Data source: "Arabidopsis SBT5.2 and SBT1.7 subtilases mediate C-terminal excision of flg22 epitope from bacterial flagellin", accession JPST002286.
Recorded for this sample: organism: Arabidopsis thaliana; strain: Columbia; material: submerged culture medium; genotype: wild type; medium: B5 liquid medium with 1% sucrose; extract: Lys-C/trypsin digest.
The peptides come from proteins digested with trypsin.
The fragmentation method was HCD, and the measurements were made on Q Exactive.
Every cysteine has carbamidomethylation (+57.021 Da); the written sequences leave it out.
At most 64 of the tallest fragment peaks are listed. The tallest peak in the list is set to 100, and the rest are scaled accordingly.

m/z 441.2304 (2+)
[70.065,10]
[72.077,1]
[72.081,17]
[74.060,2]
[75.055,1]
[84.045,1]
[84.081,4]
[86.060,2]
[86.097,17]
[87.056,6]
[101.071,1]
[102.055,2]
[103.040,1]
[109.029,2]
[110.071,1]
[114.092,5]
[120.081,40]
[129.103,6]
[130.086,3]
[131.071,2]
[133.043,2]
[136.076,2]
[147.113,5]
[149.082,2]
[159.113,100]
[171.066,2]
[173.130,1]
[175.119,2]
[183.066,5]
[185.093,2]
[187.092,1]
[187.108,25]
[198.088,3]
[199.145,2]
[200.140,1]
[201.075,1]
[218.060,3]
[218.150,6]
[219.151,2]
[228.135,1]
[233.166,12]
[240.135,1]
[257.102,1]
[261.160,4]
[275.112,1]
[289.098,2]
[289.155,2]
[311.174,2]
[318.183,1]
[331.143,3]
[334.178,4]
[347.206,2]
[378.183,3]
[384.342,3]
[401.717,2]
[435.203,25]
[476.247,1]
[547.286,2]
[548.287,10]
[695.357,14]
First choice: SVFLGCAK
Conf.: almost certain
Precursor neutral mass: 880.446 Da
Ion assignments:
[70.065,10] ?
[72.077,1] ?
[72.081,17] imm(V)
[74.060,2] ?
[75.055,1] ?
[84.045,1] ?
[84.081,4] imm(K-NH3)
[86.060,2] ?
[86.097,17] imm(L/I)
[87.056,6] ?
[101.071,1] ?
[102.055,2] ?
[103.040,1] ?
[109.029,2] ?
[110.071,1] ?
[114.092,5] ?
[120.081,40] imm(F)
[129.103,6] y1-H2O
[130.086,3] y1-NH3
[131.071,2] ?
[133.043,2] imm(C(cam))
[136.076,2] ?
[147.113,5] y1
[149.082,2] ?
[159.113,100] a2
[171.066,2] ?
[173.130,1] ?
[175.119,2] ?
[183.066,5] ?
[185.093,2] ?
[187.092,1] ?
[187.108,25] b2
[198.088,3] ?
[199.145,2] ?
[200.140,1] y2-H2O
[201.075,1] ?
[218.060,3] GC internal
[218.150,6] y2
[219.151,2] ?
[228.135,1] ?
[233.166,12] FL-CO internal
[240.135,1] ?
[257.102,1] ?
[261.160,4] FL internal
[275.112,1] ?
[289.098,2] GCA internal
[289.155,2] ?
[311.174,2] ?
[318.183,1] FLG internal
[331.143,3] LGC internal
[334.178,4] b3
[347.206,2] ?
[378.183,3] y3
[384.342,3] ?
[401.717,2] ?
[435.203,25] y4
[476.247,1] ?
[547.286,2] ?
[548.287,10] y5
[695.357,14] y6